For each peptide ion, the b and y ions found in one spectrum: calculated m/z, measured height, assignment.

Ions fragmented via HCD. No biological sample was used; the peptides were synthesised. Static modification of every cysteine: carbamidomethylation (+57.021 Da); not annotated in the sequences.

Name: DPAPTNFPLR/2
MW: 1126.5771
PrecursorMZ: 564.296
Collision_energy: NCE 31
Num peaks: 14
175.119 7 y1
213.087 29 b2
284.124 25 b3
288.203 2 y2
374.211 3 y6^2
385.256 13 y3
422.737 28 y7^2
458.256 6 y8^2
506.782 4 y9^2
532.324 10 y4
646.367 11 y5
747.415 11 y6
844.468 100 y7
915.505 17 y8

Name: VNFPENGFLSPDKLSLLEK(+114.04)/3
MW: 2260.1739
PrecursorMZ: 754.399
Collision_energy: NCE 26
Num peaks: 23
214.119 76 b2
261.156 21 y1
361.187 24 b3
390.198 12 y2
503.282 8 y3
578.832 5 y9^2
616.366 3 y4
622.348 3 y10^2
703.398 3 y5
752.424 1 y12^2
780.935 2 y13^2
816.483 1 y6
837.957 4 y14^2
902.478 6 y15^2
905.415 1 b8
951.004 100 y16^2
1018.499 1 b9
1024.539 47 y17^2
1081.560 8 y18^2
1105.531 1 b10
1156.657 7 y9
1243.689 5 y10
1356.773 2 y11

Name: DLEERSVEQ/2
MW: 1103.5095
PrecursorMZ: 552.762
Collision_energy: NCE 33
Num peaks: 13
147.076 100 y1
229.118 51 b2
276.119 10 y2
358.161 9 b3
365.672 3 b6^2
479.727 1 b8^2
618.321 15 y5
643.305 10 b5
730.337 51 b6
747.363 38 y6
829.405 38 b7
876.406 75 y7
958.448 63 b8

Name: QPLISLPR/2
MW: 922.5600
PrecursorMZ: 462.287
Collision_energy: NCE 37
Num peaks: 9
175.119 16 y1
272.172 25 y2
339.203 1 b3
385.256 11 y3
472.288 100 y4
585.372 40 y5
698.456 59 y6
749.456 1 b7
795.509 4 y7

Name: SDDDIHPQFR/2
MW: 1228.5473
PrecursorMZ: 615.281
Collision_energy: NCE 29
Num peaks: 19
175.119 5 y1
203.066 8 b2
318.093 5 b3
322.187 3 y2
342.682 16 y5^2
399.224 6 y6^2
433.120 24 b4
450.246 3 y3
456.738 4 y7^2
514.251 11 y8^2
546.204 5 b5
547.299 100 y4
571.765 4 y9^2
683.263 17 b6
684.358 37 y5
797.442 7 y6
908.374 2 b8
912.469 4 y7
1027.496 4 y8

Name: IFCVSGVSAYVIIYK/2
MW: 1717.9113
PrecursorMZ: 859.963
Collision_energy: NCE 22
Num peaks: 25
147.113 8 y1
261.160 16 b2
310.176 25 y2
421.190 61 b3
423.260 16 y3
520.259 32 b4
536.344 6 y4
607.291 25 b5
635.413 6 y5
664.312 6 b6
729.887 53 y13^2
763.381 35 b7
798.476 6 y6
803.421 16 y14^2
850.413 36 b8
869.513 7 y7
956.545 83 y8
1055.614 21 y9
1084.513 4 b10
1112.635 65 y10
1183.582 6 b11
1199.667 100 y11
1296.666 6 b12
1298.735 28 y12
1458.766 20 y13

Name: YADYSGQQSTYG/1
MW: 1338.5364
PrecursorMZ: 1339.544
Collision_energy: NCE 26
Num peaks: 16
235.108 5 b2
239.103 4 y2
350.135 27 b3
427.182 3 y4
513.198 17 b4
555.241 24 y5
600.230 28 b5
657.251 13 b6
683.299 13 y6
785.310 70 b7
827.353 15 y8
913.369 100 b8
990.416 12 y9
1000.401 35 b9
1101.448 29 b10
1264.512 16 b11

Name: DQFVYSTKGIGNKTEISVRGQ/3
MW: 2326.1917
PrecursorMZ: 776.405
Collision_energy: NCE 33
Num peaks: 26
147.076 21 y1
244.093 100 b2
360.199 3 y3
391.161 39 b3
459.267 3 y4
490.230 6 b4
509.288 3 y9^2
546.299 17 y5
594.820 3 y11^2
651.362 2 y12^2
659.383 14 y6
679.873 8 y13^2
743.920 6 y14^2
788.426 16 y7
794.444 9 y15^2
837.960 14 y16^2
889.474 22 y8
919.492 32 y17^2
969.026 12 y18^2
1017.569 4 y9
1026.489 1 b9
1042.560 11 y19^2
1131.612 2 y10
1188.633 11 y11
1301.717 2 y12
1358.739 7 y13

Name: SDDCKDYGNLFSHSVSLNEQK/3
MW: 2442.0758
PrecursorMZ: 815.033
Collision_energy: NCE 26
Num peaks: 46
147.113 35 y1
203.066 14 b2
275.171 43 y2
318.093 16 b3
404.214 8 y3
478.124 18 b4
518.257 24 y4
521.270 45 y9^2
528.190 16 b9^2
564.786 35 y10^2
584.732 18 b10^2
606.219 8 b5
631.341 12 y5
638.320 18 y11^2
658.267 4 b11^2
694.862 10 y12^2
701.783 6 b12^2
718.373 63 y6
721.246 37 b6
751.884 4 y13^2
770.312 29 b13^2
780.394 37 y14^2
813.828 43 b14^2
817.441 51 y7
861.926 47 y15^2
863.362 18 b15^2
884.309 12 b7
904.473 100 y8
906.878 20 b16^2
919.439 71 y16^2
941.331 8 b8
963.420 20 b17^2
983.487 31 y17^2
1020.442 24 b18^2
1041.532 37 y9
1055.373 31 b9
1063.502 10 y18^2
1084.963 51 b19^2
1121.016 10 y19^2
1128.564 47 y10
1148.992 18 b20^2
1168.458 27 b10
1275.633 24 y11
1315.526 10 b11
1402.558 16 b12
1626.649 4 b14

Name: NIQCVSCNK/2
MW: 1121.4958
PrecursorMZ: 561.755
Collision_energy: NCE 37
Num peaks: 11
147.113 8 y1
228.134 34 b2
261.156 34 y2
356.193 13 b3
421.186 36 y3
508.218 100 y4
516.224 2 b4
607.287 40 y5
767.317 54 y6
895.376 29 y7
1008.460 2 y8

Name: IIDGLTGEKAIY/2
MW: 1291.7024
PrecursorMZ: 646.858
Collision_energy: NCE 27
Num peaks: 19
182.081 84 y1
227.175 35 b2
295.165 21 y2
342.202 20 b3
399.224 28 b4
494.297 9 y4
499.779 12 b10^2
512.308 6 b5
613.356 6 b6
623.340 5 y5
680.361 18 y6
781.409 47 y7
799.420 8 b8
927.515 7 b9
951.515 24 y9
998.552 77 b10
1066.542 100 y10
1111.636 42 b11
1179.626 18 y11

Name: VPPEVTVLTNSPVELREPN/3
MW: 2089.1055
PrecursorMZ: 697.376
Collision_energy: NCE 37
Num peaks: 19
133.061 20 y1
197.128 49 b2
230.114 31 y2
423.224 50 b4
477.256 22 y8^2
515.257 23 y4
522.292 11 b5
623.340 41 b6
628.341 54 y5
722.408 41 b7
757.384 78 y6
835.492 15 b8
856.452 44 y7
953.505 100 y8
1040.537 15 y9
1050.583 4 b10
1154.580 9 y10
1255.628 6 y11
1368.712 2 y12